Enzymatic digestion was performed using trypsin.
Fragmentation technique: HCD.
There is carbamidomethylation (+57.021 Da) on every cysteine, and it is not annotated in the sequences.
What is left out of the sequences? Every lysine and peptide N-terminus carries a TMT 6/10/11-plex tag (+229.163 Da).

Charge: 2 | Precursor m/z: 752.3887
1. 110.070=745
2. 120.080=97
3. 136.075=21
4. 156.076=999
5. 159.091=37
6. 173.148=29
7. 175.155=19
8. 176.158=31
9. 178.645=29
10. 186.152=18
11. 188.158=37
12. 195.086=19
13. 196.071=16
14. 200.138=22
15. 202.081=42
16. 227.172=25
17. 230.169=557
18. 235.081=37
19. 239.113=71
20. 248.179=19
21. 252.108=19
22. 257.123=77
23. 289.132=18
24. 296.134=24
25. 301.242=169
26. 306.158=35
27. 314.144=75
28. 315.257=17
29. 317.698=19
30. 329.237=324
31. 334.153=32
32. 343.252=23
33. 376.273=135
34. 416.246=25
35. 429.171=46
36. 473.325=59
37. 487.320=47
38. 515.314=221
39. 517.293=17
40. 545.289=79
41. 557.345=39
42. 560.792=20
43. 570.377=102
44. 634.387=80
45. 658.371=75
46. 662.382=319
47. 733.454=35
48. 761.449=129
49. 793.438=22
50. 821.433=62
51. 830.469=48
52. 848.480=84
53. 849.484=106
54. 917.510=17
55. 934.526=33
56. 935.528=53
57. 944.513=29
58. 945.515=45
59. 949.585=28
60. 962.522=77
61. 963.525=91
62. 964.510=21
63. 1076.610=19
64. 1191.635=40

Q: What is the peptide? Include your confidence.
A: {"VWFVSNIDGTH": "confident"}

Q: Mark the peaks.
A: H immonium (110.07), F immonium (120.08), y1 (156.08), W immonium (159.09), int SN (202.08), intact tag (230.17), y2-18 (239.11), y2 (257.12), y3-18 (296.13), a1 (301.24), int WF-28 (306.16), y3 (314.14), b1 (329.24), int WF (334.15), y4 (429.17), a2 (487.32), b2 (515.31), a3 (634.39), b3 (662.38), a4 (733.45), b4 (761.45), b5-18 (830.47), b5 (848.48), a6 (934.53), b6-18 (944.51), b6 (962.52), b6 iso1 (963.53)

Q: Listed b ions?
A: b1, b2, b3, b4, b5 and b6.